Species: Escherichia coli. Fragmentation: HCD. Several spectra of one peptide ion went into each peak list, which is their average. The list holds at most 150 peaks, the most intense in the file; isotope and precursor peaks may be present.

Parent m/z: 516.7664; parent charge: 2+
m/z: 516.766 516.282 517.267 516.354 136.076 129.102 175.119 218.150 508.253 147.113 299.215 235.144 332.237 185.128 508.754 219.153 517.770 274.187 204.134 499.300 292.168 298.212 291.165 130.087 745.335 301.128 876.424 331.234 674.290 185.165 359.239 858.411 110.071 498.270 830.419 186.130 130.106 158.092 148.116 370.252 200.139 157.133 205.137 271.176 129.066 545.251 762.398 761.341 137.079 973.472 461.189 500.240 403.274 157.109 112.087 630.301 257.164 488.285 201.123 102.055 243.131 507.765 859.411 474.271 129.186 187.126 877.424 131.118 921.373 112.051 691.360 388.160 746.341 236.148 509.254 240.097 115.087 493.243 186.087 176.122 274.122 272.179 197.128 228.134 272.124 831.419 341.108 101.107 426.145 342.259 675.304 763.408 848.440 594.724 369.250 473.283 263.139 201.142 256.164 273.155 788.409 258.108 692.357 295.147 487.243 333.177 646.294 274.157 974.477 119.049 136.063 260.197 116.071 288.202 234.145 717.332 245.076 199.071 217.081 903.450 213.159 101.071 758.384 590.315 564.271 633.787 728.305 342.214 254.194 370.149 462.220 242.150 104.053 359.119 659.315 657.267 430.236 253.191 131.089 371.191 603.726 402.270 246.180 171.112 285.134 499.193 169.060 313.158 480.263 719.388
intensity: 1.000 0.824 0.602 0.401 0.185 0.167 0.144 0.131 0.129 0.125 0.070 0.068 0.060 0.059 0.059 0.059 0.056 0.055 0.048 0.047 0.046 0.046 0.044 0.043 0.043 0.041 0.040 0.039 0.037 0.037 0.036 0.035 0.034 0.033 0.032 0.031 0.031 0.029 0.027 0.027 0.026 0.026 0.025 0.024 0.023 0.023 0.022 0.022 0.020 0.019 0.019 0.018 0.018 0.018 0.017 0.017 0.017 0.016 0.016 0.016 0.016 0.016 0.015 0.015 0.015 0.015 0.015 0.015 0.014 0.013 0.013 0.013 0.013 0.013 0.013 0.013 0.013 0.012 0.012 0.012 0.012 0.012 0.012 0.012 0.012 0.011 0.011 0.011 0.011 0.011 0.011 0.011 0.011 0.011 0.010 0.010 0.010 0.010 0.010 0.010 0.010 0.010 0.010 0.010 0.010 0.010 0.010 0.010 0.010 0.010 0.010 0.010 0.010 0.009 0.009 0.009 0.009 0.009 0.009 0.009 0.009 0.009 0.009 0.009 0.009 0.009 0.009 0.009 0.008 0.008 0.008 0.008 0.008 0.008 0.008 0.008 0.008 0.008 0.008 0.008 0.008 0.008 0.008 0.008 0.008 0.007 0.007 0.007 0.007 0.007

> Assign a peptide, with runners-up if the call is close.
RMGAEEALR
Reliability: secure
Close rivals: none close

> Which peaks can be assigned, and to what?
[(516.77, "p(2+)"), (517.27, "p(2+) iso1"), (175.12, "y1"), (508.25, "p-NH3(2+)"), (508.75, "p-NH3(2+) iso1"), (517.77, "p(2+) iso2"), (745.34, "b7"), (876.42, "y8"), (674.29, "b6"), (359.24, "y3"), (858.41, "b8"), (830.42, "a8"), (158.09, "y1-NH3"), (271.18, "y2-NH3"), (545.25, "b5"), (157.11, "y1-H2O"), (112.09, "Imm-R-NH3"), (488.29, "y4"), (102.06, "Imm-E"), (507.77, "p-H2O(2+)"), (859.41, "b8 iso1"), (877.42, "y8 iso1"), (746.34, "b7 iso1"), (509.25, "p-NH3(2+) iso2"), (240.10, "int GAE-H2O"), (176.12, "y1 iso1"), (831.42, "a8 iso1"), (675.30, "b6 iso1"), (258.11, "int GAE"), (646.29, "a6"), (288.20, "y2"), (717.33, "a7"), (728.31, "b7-NH3"), (342.21, "y3-NH3"), (104.05, "Imm-M"), (657.27, "b6-NH3")]

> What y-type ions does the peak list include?
y1, y2, y3, y4 and y8.